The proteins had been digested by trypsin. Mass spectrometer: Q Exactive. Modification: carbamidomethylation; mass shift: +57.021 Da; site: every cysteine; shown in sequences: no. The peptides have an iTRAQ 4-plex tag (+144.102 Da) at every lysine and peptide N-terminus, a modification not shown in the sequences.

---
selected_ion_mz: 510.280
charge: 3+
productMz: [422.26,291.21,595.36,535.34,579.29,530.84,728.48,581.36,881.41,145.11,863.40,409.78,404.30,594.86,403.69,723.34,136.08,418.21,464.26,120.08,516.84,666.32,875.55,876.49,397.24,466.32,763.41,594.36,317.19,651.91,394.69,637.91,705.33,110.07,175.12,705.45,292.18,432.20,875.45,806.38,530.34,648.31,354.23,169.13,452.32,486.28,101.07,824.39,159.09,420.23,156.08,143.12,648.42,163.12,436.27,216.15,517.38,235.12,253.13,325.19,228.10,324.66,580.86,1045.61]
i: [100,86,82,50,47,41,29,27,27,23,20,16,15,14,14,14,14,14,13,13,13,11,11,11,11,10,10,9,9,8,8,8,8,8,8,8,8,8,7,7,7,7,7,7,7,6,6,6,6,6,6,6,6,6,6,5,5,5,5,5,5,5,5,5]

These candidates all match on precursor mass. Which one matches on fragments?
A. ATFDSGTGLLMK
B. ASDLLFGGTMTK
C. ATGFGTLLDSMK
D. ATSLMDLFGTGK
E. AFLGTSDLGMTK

It's A: ATFDSGTGLLMK.

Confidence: near certain
Matched peaks: y1 +K at 291.21 | y2 +M at 422.26 | y3 +L at 535.34 | y4 +L at 648.42 | y5 +G at 705.45 | b1 +A at 216.15 | b2 +T at 317.19 | b3 +F at 464.26 | b4 +D at 579.29 | b5 +S at 666.32 | b6 +G at 723.34 | b7 +T at 824.39 | b8 +G at 881.41 | b5-H2O at 648.31 | b6-H2O at 705.33 | b7-H2O at 806.38 | b8-H2O at 863.40 | a3 at 436.27 | F immonium at 120.08 | tag ion at 145.11